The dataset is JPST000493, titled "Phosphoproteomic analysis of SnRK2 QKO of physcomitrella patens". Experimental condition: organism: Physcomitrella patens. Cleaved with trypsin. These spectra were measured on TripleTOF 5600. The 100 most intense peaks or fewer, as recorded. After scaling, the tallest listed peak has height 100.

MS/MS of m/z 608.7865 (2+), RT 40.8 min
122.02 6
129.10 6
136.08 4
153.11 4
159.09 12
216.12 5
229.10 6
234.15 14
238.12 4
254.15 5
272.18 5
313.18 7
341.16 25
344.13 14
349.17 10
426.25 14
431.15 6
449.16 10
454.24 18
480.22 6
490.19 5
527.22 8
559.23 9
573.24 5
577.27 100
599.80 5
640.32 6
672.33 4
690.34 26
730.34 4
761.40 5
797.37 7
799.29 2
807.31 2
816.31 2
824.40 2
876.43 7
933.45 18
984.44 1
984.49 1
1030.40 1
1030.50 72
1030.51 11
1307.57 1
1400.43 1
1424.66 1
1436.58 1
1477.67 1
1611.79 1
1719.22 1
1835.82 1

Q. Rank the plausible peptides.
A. DAPGWIPMDSK
Posterior probability: 0.99
Competing matches: none in contention

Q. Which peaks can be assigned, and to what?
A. {"234.15": "y(2)", "344.13": "internal PMD", "349.17": "y(3)", "480.22": "y(4)", "527.22": "b(5)", "577.27": "y(5)", "640.32": "b(6)", "672.33": "y(6)-18", "690.34": "y(6)", "876.43": "y(7)", "933.45": "y(8)", "1030.50": "y(9)"}

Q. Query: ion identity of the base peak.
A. Assignment for m/z 577.27: y(5), i.e. the last 5 residues (PMDSK), charge 1+.

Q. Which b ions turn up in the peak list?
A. b5 and b6.

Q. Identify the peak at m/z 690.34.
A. You are looking at y(6) at m/z 690.34, which corresponds to the last 6 residues (IPMDSK), charge 1+.

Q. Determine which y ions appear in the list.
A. y2, y3, y4, y5, y6, y7, y8 and y9.